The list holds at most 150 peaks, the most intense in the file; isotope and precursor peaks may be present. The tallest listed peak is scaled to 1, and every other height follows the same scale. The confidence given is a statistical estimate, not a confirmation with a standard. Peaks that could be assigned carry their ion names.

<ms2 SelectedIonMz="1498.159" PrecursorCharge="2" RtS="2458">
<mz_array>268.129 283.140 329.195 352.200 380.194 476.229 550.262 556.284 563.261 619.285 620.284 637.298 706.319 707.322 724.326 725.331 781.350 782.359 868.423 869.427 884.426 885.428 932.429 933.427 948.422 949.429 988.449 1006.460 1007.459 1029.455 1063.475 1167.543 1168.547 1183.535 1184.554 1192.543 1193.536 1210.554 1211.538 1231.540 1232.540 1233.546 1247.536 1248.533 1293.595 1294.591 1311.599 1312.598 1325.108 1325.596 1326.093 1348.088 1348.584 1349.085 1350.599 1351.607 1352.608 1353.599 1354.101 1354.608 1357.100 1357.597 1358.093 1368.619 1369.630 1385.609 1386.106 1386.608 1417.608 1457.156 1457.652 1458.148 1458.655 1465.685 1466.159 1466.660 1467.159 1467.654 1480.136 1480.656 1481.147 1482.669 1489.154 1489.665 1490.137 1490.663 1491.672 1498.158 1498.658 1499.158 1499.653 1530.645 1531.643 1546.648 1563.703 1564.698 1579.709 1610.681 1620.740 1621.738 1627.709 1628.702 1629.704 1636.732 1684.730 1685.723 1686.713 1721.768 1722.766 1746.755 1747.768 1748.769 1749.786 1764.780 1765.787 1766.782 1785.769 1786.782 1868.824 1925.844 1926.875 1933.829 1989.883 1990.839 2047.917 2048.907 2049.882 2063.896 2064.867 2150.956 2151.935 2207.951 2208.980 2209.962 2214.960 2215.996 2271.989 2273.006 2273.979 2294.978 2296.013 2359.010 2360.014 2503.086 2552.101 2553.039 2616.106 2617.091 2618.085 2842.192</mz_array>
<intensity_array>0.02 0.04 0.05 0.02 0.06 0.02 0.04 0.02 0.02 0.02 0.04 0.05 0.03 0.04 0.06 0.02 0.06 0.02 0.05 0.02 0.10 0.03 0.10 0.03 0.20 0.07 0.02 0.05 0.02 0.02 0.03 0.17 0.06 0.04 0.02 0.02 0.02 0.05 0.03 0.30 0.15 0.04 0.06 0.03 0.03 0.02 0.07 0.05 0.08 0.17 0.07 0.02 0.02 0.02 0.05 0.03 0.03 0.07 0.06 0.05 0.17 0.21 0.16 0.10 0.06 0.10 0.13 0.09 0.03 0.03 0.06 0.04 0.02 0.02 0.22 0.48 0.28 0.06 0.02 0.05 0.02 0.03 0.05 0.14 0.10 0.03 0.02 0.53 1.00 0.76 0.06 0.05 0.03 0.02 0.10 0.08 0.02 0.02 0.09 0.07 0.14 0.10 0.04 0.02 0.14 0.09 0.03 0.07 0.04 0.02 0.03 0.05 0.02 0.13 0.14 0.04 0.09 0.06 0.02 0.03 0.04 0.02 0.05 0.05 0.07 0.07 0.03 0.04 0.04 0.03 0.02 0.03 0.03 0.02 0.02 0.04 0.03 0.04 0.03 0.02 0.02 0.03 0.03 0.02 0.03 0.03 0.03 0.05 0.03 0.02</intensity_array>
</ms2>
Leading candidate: unknown
Observed mass: 2994.303 Da

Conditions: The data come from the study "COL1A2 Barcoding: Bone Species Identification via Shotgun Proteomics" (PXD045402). Sample details: material: bone; organism: Xiphias gladius (swordfish); extract: EDTA-decalcified, heat-gelatinized collagen, trypsin digest. The digestion used trypsin. MS/MS on Q Exactive, fragmentation by HCD.